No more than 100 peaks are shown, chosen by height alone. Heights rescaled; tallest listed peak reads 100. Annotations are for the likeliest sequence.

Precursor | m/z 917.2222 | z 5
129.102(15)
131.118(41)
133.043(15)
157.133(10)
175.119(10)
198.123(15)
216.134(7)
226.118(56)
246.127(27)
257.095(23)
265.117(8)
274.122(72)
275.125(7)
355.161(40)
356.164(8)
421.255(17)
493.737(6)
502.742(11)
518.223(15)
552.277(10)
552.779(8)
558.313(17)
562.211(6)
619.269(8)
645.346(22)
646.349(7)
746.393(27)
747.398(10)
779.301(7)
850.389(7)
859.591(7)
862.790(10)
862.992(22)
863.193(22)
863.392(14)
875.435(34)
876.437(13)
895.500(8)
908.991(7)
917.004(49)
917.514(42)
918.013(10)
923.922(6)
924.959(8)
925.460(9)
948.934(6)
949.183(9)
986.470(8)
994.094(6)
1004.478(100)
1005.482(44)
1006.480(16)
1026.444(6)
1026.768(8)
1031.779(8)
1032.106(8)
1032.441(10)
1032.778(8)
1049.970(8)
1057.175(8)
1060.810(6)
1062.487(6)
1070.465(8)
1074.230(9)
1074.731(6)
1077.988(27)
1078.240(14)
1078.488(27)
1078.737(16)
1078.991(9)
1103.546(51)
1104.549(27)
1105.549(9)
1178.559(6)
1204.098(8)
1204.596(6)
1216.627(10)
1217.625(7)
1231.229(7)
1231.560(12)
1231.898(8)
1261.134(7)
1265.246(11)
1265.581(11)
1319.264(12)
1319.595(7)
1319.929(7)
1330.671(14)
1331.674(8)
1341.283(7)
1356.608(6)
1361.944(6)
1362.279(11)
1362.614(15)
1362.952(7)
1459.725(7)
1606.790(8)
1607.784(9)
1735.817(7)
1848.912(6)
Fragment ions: 175.119 [y1], 421.255 [y3], 558.313 [y4], 645.346 [y5], 746.393 [y6], 875.435 [y7], 1004.478 [y8], 502.742 [y8^2], 1103.546 [y9], 552.277 [y9^2], 1216.627 [y10], 1330.671 [y11], 1459.725 [y12], 1606.790 [y13], 1735.817 [y14], 1848.912 [y15], 924.959 [y15^2], 1204.098 [y20^2], 1361.944 [y33^3], 274.122 [b2], 986.470 [y8-H2O], 493.737 [y8-H2O^2], 246.127 [a2], 198.123 [internal PQ-CO], 216.134 [internal SK], 226.118 [internal PQ], 265.117 [internal YT], 355.161 [internal PQE], 518.223 [internal PQEY], 619.269 [internal PQEYT], 779.301 [internal PQEYTC[Carbamidomethyl]], 133.043 [C(cam) immonium], 275.125 [b2 M+1], 356.164 [internal PQE M+1], 552.779 [y9^2 M+1], 646.349 [y5 M+1], 747.398 [y6 M+1], 876.437 [y7 M+1], 925.460 [y15^2 M+1], 1005.482 [y8 M+1], 1006.480 [y8 M+2], 1104.549 [y9 M+1], 1105.549 [y9 M+2], 1204.596 [y20^2 M+1], 1217.625 [y10 M+1], 1331.674 [y11 M+1], 1362.279 [y33^3 M+1], 1362.614 [y33^3 M+2], 1362.952 [y33^3 M+3], 1607.784 [y13 M+1]
Candidate sequences:
  IC[Carbamidomethyl]PQEYTC[Carbamidomethyl]C[Carbamidomethyl]TTEM[Oxidation]EDKLSQQSKLEFENLVEETSHFVR, 90%
Theoretical neutral mass: 4581.0444 Da
Precursor error: +6.6 ppm
Share of listed intensity explained: 59%
Bonds covered: 17 of 36
Protein match: Glypican-6 (GPC6, Q9Y625)
Taxon: Homo sapiens
Residues the ladder does not order: I1-C2, P3-Q4, E5-L17, S18-K22, F35-V36

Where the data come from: Sample source (organism): Homo sapiens. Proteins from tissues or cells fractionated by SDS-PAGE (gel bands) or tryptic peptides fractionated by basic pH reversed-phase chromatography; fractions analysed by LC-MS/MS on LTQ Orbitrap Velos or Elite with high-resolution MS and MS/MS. The proteins underwent trypsin digestion. Fragmentation was carried out by HCD.